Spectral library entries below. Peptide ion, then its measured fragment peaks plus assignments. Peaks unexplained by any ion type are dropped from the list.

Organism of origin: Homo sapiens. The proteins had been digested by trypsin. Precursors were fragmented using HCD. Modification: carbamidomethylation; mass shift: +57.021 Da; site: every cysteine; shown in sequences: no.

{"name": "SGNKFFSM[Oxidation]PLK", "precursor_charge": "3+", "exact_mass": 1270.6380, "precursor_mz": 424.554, "data": [[117.066, 16, "a2"], [120.081, 100, "Imm-F"], [129.103, 69, "y1-18"], [130.087, 24, "y1-17"], [145.061, 16, "b2"], [147.113, 52, "y1"], [183.149, 37, "int. PL-28"], [211.144, 12, "int. PL"], [235.074, 4, "int. SM[Oxidation]"], [242.186, 4, "y2-18"], [245.095, 4, "int. M[Oxidation]P"], [260.197, 40, "y2"], [339.242, 5, "y3-18"], [357.250, 74, "y3"], [369.189, 4, "b4-18"], [387.201, 10, "b4"], [403.222, 5, "precursor-64^3+"], [447.238, 4, "int. GNKF"], [507.276, 4, "y8^2+"], [516.258, 12, "b5-18"], [527.319, 23, "y5-64"], [534.267, 27, "b5"], [591.320, 24, "y5"], [681.331, 5, "b6"], [738.383, 12, "y6"], [750.366, 4, "b7-18"], [821.459, 26, "y7-64"], [885.458, 12, "y7"]]}
How sure: 99%

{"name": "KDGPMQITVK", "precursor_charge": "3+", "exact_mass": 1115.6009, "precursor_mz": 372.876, "data": [[127.087, 11, "int. GP-28"], [129.103, 40, "y1-18"], [130.087, 30, "y1-17"], [147.113, 70, "y1"], [155.082, 19, "int. GP"], [173.129, 27, "int. TV-28"], [187.144, 5, "int. IT-28"], [197.129, 22, "int. IT-18"], [201.124, 7, "int. TV"], [215.140, 8, "int. IT"], [226.119, 10, "b2-18"], [228.171, 6, "y2-18"], [244.130, 16, "b2"], [246.182, 46, "y2"], [270.109, 28, "int. DGP"], [283.141, 5, "b3-18"], [285.685, 10, "y5-18^2+"], [301.151, 42, "b3"], [347.229, 80, "y3"], [380.193, 13, "b4-18"], [381.181, 6, "b4-17"], [398.204, 100, "b4"], [401.147, 9, "int. DGPM"], [442.307, 9, "y4-18"], [460.314, 81, "y4"], [511.235, 16, "b5-18"], [529.246, 59, "b5"], [570.361, 14, "y5-18"], [571.347, 79, "y5-17"], [588.372, 42, "y5"], [640.275, 12, "b6-17"], [657.303, 24, "b6"]]}
How sure: 99%

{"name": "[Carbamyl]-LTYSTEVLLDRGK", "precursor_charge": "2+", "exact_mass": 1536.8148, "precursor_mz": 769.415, "data": [[129.102, 57, "a1"], [130.086, 7, "y1-17"], [136.076, 80, "Imm-Y"], [147.113, 10, "y1"], [157.098, 42, "b1"], [201.124, 10, "int. EV-28"], [204.135, 7, "y2"], [229.119, 7, "int. EV"], [230.150, 10, "a2"], [237.124, 32, "int. TY-28"], [240.135, 51, "b2-18"], [251.103, 8, "int. YS"], [258.145, 59, "b2"], [265.119, 14, "int. TY"], [334.140, 16, "int. TYS-18"], [352.151, 12, "int. TYS"], [360.236, 38, "y3"], [403.198, 26, "b3-18"], [421.209, 16, "b3"], [475.263, 24, "y4"], [490.229, 8, "b4-18"], [508.240, 6, "b4"], [588.347, 42, "y5"], [591.280, 6, "b5-18"], [640.848, 7, "y11^2+"], [701.432, 65, "y6"], [720.323, 8, "b6-18"], [800.500, 67, "y7"], [911.534, 9, "y8-18"], [929.543, 52, "y8"], [1030.591, 72, "y9"], [1099.612, 8, "y10-18"], [1100.600, 7, "y10-17"], [1117.623, 100, "y10"], [1262.679, 9, "y11-18"], [1280.686, 56, "y11"], [1381.735, 32, "y12"]]}
How sure: 99%